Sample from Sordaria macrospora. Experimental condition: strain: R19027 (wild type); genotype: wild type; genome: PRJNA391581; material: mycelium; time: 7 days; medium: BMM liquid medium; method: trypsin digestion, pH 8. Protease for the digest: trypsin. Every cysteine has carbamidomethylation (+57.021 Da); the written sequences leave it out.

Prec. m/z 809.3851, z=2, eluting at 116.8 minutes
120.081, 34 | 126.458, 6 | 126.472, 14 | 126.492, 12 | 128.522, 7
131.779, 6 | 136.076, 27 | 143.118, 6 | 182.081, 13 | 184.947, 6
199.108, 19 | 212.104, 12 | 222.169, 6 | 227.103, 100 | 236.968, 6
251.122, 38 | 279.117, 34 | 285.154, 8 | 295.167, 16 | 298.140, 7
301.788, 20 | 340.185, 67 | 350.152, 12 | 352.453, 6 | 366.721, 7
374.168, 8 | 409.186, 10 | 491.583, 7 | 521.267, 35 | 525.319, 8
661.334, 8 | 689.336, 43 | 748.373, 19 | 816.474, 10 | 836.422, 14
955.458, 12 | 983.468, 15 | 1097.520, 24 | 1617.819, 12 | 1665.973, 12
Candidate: FMAPEIFFNPEIY
Match confidence: 0.99
Precursor mass error: -1.8 ppm | Intensity explained: 72% | Backbone bonds with an ion: 7 of 12 | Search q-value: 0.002 | Taxon: Sordaria macrospora | Neutral mass: 1616.756 Da | Cleavage: one end was not made by the enzyme
Fragment matches: 182.081 (y_1), 295.167 (y_2), 521.267 (y_4), 279.117 (b_2), 350.152 (b_3), 689.336 (b_6), 983.468 (b_8), 1097.520 (b_9), 251.122 (a_2), 199.108 (internal PE-CO), 212.104 (internal NP), 227.103 (internal PE), 298.140 (internal APE), 340.185 (internal PEI), 409.186 (internal FFN), 748.373 (internal PEIFFN), 120.081 (imm F), 136.076 (imm Y)